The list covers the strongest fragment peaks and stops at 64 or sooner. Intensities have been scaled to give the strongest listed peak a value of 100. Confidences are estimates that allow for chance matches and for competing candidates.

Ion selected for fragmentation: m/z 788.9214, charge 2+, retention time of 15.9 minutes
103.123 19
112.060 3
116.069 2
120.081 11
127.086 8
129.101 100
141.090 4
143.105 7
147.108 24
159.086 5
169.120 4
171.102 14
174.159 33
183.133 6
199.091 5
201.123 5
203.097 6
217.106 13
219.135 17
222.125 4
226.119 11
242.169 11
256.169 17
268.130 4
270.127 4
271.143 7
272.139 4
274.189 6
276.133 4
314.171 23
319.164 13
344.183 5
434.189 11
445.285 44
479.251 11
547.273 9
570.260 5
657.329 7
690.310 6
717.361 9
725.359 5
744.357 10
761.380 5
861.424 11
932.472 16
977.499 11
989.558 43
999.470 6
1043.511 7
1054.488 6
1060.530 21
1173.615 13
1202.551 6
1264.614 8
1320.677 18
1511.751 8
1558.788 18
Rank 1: KQFIQANTVIDGDK [99%]
Chemical formula: C69H113N19O23
Matched intensity: 32%
Cleavages seen: 8 of 13
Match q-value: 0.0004
Precursor neutral mass: 1575.828 Da
Identified fragments: 319.164 -> y3, 434.189 -> y4, 547.273 -> y5, 861.424 -> y8, 932.472 -> y9, 1060.530 -> y10, 1173.615 -> y11, 1320.677 -> y12, 129.101 -> y1-H2O, 1043.511 -> y10-NH3, 120.081 -> imm(F)

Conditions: Digestion of the proteins employed trypsin.